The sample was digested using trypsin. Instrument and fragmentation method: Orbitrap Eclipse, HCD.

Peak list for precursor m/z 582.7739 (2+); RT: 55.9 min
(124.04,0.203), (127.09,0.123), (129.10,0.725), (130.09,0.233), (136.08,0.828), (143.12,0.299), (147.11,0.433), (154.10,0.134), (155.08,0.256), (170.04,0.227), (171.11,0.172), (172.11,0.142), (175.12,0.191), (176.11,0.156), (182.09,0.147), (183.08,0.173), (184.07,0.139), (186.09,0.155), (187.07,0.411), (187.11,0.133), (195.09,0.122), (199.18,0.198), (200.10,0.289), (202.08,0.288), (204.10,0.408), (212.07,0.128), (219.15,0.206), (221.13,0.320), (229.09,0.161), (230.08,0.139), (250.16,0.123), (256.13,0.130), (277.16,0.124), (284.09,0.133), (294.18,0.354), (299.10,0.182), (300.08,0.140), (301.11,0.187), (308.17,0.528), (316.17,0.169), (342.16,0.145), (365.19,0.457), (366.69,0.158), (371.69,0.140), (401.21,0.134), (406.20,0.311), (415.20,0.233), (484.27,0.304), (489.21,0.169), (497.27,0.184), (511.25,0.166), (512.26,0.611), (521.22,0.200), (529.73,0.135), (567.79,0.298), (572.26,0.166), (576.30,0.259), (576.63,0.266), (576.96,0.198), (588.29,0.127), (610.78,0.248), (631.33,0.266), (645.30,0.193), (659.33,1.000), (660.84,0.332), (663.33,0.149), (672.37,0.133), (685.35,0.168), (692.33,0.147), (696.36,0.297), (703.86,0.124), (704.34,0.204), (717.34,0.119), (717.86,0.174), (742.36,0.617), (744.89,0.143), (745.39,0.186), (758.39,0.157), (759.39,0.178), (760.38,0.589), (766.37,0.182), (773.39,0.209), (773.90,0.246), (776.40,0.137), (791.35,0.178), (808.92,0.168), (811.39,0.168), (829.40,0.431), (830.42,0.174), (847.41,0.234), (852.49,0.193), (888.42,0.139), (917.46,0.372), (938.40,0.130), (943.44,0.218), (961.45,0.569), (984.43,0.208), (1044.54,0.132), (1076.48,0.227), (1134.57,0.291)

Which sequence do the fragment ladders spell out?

The 2+ precursor ion, m/z 582.7739, has neutral mass 1163.533 Da.

Series: b; read from: N-terminus; start: a proton (1.007):
b2 171.11: +170.10 = a gap, perhaps A + V, or G + L/I
b3 308.17: +137.06 = H
b4 365.19: +57.02 = G
b5 512.26: +147.07 = F
b6 659.33: +147.07 = F
b7 760.38: +101.05 = T
b8 847.41: +87.03 = S
b9 961.45: +114.04 = N
From: last b ion; to: whole peptide (MH+ - H2O); difference: 185.08 = a gap, perhaps A + N, or G + Q

So far the sequence reads <170.10>HGFFTSN<185.08>, with masses in place of the unread parts.

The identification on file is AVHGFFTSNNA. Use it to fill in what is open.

AV accounts for the 170.10 gap (calc. 170.106).
NA accounts for the 185.08 gap (calc. 185.080).
Whole peptide: calculated 1163.536 Da, measured 1163.533.

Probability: 99%
Annotation:
mz,ion
204.10,y2
171.11,b2
308.17,b3
365.19,b4
512.26,b5
659.33,b6
760.38,b7
847.41,b8
961.45,b9
186.09,y2-H2O
187.07,y2-NH3
301.11,y3-NH3
1076.48,y10-NH3
742.36,b7-H2O
371.69,b7-H2O²⁺
829.40,b8-H2O
415.20,b8-H2O²⁺
943.44,b9-H2O
529.73,b10-NH3²⁺
143.12,a2
631.33,a6
342.16,int HGF